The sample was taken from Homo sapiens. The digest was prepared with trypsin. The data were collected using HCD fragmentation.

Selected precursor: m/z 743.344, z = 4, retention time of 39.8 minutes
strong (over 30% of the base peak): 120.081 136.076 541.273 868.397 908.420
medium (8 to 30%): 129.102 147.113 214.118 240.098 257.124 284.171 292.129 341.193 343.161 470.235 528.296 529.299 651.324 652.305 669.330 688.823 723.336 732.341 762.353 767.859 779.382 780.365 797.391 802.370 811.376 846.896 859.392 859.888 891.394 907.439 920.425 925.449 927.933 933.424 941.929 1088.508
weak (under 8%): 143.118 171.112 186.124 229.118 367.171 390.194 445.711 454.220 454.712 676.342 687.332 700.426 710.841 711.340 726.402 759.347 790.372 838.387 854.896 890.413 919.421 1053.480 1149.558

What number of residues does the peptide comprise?
Length: 25 residues.

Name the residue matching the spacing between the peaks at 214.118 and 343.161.
A gap of 129.043 fits glutamate (E), residue mass 129.043.

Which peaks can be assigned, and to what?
{"y1": 147.11, "y2": 284.17, "y3": 341.19, "y4": 470.24, "y5": 541.27, "y6": 669.33, "y7": 797.39, "y8": 925.45, "y9": 1088.51, "b2": 214.12, "b3": 343.16, "b6": 687.33, "b11^2": 688.82, "b12^2": 732.34, "b13^2": 767.86, "b14^2": 811.38, "b15^2": 868.40, "b16^2": 941.93, "y1-H2O": 129.10, "y6-H2O": 651.32, "y6-NH3": 652.31, "y7-H2O": 779.38, "y7-NH3": 780.37, "y7-H2O^2": 390.19, "y8-H2O": 907.44, "y8-NH3": 908.42, "y8-H2O^2": 454.22, "y8-NH3^2": 454.71, "b12-H2O^2": 723.34, "b13-NH3^2": 759.35, "b14-H2O^2": 802.37, "b15-H2O^2": 859.39, "b15-NH3^2": 859.89, "b16-NH3^2": 933.42, "a2": 186.12, "int. VE": 229.12, "int. QQ": 257.12, "int. YQ": 292.13, "immonium F": 120.08, "immonium Y": 136.08}

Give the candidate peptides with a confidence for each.
[+43.0058]-AVETKDERFEQSASNFYQQQAEGHK (prob. 99%)

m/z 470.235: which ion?
At m/z 470.235: y4, corresponding to the last 4 residues (EGHK), charge 1+.

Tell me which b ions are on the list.
b2, b3, b6, b11, b12, b13, b14, b15 and b16.

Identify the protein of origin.
Bridging integrator 2 (BIN2, Q9UBW5), residues 35 to 59.

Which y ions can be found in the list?
y1, y2, y3, y4, y5, y6, y7, y8 and y9.